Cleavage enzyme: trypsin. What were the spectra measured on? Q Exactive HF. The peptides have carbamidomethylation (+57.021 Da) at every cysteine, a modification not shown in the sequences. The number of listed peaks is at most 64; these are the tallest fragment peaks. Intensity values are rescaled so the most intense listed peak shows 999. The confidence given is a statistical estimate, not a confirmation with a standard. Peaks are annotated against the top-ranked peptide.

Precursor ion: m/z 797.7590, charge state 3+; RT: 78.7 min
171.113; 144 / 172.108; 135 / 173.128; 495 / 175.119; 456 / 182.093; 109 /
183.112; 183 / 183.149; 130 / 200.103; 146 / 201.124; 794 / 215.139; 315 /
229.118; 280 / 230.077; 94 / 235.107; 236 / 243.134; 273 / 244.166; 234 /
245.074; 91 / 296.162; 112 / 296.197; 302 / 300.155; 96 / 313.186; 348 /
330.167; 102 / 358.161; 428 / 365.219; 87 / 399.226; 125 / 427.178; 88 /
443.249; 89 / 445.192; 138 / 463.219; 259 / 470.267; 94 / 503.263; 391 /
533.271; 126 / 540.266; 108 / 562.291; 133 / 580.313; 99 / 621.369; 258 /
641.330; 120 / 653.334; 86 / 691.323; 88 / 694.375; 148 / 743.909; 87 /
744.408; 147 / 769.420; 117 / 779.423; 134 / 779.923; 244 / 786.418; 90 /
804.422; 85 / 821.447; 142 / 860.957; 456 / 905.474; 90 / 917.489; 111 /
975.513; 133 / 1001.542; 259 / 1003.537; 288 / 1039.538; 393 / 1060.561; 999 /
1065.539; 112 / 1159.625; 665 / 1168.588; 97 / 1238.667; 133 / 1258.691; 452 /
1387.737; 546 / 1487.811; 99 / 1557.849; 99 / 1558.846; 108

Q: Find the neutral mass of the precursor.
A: It comes to 2390.255 Da, via (m/z − 1.00728) × 3.

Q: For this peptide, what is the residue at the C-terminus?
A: Lysine (K)

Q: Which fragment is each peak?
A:
m/z 503.263: y4
m/z 1003.537: y9
m/z 1060.561: y10 +G
m/z 1159.625: y11 +V
m/z 580.313: y11²⁺
m/z 1258.691: y12 +V
m/z 1387.737: y13 +E
m/z 694.375: y13²⁺
m/z 743.909: y14²⁺ +V
m/z 1557.849: y15 +A
m/z 779.423: y15²⁺
m/z 860.957: y16²⁺ +Y
m/z 917.489: y17²⁺ +I
m/z 1039.538: y19²⁺ +ED
m/z 201.124: b2 +LS
m/z 443.249: b4 +LE
m/z 905.474: b8
m/z 183.112: b2-H2O
m/z 296.197: b3-H2O
m/z 540.266: b5-H2O
m/z 173.128: a2
m/z 171.113: AV internal
m/z 215.139: LE-CO internal
m/z 229.118: DI internal
m/z 235.107: YA internal
m/z 243.134: LE internal
m/z 300.155: AVE internal
m/z 313.186: VVGG internal
m/z 330.167: SLE internal
m/z 358.161: LED internal
m/z 399.226: AVEV internal
m/z 445.192: SLED internal
m/z 463.219: DIYA internal
m/z 744.408: y14²⁺+i
m/z 779.923: y15²⁺+i
m/z 1558.846: y15+i

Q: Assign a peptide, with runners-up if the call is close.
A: LSLEDIYAVEVVGGSSRLPCVK
Estimated confidence: 99%

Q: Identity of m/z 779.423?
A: For m/z 779.423, the assignment is y15²⁺: the last 15 residues (AVEVVGGSSRLPCVK), charge 2+.

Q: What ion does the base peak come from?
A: The peak at m/z 1060.561 belongs to y10, i.e. the last 10 residues (GGSSRLPCVK), charge 1+.

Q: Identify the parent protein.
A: Uncharacterized protein (DPMN_113168, A0A9D4KHY8), residues 332 to 353.